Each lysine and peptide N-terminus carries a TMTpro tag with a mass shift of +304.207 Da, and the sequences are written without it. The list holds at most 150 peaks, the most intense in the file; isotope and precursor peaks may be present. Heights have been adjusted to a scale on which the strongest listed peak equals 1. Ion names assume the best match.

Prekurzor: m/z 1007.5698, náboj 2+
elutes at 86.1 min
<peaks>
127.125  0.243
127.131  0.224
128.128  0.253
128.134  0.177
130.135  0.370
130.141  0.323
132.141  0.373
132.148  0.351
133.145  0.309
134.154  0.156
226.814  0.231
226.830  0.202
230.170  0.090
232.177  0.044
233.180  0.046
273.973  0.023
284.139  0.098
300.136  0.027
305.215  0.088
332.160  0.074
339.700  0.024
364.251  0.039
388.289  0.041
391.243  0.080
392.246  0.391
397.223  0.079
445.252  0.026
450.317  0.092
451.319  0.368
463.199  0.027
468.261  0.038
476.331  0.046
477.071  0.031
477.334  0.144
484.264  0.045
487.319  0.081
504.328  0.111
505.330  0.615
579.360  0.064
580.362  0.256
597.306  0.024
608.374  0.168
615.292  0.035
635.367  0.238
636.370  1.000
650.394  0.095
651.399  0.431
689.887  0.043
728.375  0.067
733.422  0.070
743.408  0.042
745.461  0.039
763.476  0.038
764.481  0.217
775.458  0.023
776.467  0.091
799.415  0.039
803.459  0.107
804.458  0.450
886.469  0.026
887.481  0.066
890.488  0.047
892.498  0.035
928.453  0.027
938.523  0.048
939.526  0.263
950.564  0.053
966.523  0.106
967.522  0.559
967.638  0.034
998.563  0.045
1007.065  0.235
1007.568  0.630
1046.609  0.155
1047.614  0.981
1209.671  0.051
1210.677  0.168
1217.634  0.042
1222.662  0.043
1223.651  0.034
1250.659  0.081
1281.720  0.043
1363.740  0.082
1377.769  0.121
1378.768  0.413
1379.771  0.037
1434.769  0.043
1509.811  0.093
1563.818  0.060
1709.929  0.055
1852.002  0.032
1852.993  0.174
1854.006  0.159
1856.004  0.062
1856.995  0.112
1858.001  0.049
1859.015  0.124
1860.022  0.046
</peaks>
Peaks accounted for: y(1) +K (451.319); y(2) +E (580.362); y(3) +A (651.399); y(4) +L (764.481); y(5) +W (950.564); y(6) +P (1047.614); y(7) +Y (1210.677); y(8) +A (1281.720); y(9) +P (1378.768); y(9)^2 (689.887); y(10) +M (1509.811); b(1) +S (392.246); b(2) +I (505.330); b(3) +M (636.370); b(4) +P (733.422); b(5) +A (804.458); b(6) +Y (967.522); b(8) +PW (1250.659); b(9) +L (1363.740); b(10) +A (1434.769); b(11) +E (1563.818); b(2)-18 (487.319); a(1) (364.251); a(2) (477.334); a(3) (608.374); a(5) (776.467); a(6) (939.526); a(8) (1222.662); precursor-18^2 (998.563); precursor^2 (1007.568); int PW (284.139); int MPA (300.136); int PAY (332.160); int PWL (397.223); int MPAY (463.199); int PWLA (468.261); int PWLAE (597.306); int PAYPW (615.292); int PAYPWL (728.375); intact tag (305.215); tag reporter (127.125); tag reporter (127.131); tag reporter (128.128); tag reporter (128.134); tag reporter (130.135); tag reporter (130.141); tag reporter (132.141); tag reporter (132.148); tag reporter (133.145); tag reporter (134.154); y(9) isotope (1379.771)
Match: SIMPAYPWLAEK (99%)
Mass error: -0.2 ppm; Bond coverage: 11 of 11; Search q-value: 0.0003; Protein: cytochrome-c oxidase (fixN, Q6MK05); Taxon: Bdellovibrio bacteriovorus; Measured neutral mass: 2013.125 Da

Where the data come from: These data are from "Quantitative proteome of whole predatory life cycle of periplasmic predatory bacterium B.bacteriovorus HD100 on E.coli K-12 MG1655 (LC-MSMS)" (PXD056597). The sample is from Bdellovibrio bacteriovorus HD100. Recorded for this sample: strain: HD100 and K-12 MG1655; material: cell pellet; genotype: wild type; medium: Ca/HEPES buffer. The digestion used trypsin. Note that the instrument was Orbitrap Fusion Lumos.